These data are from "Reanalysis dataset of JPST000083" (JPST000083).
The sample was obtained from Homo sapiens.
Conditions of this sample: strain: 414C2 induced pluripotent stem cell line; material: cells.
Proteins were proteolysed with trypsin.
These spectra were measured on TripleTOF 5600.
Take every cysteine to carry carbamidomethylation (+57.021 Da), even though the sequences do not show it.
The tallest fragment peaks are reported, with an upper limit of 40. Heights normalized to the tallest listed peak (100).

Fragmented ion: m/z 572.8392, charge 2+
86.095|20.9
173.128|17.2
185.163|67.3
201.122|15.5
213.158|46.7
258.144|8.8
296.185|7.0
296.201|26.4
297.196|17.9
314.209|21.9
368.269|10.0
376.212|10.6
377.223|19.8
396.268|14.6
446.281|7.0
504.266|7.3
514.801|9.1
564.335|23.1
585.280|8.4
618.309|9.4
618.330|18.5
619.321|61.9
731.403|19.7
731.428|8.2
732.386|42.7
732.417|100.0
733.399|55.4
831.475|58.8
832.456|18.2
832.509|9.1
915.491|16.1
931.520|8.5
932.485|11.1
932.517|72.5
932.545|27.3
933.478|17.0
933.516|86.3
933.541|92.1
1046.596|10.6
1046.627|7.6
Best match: VLTVINQTQK as its M+1 isotope
Estimated probability: 75%
Competing matches: n/a
Fragment annotation:
mz,ion
86.095,immonium L/I
185.163,a2
213.158,b2
258.144,y2-17
296.201,b3-18
314.209,b3
376.212,y3
618.330,y5
731.403,y6
931.520,y8
932.517,y8 13C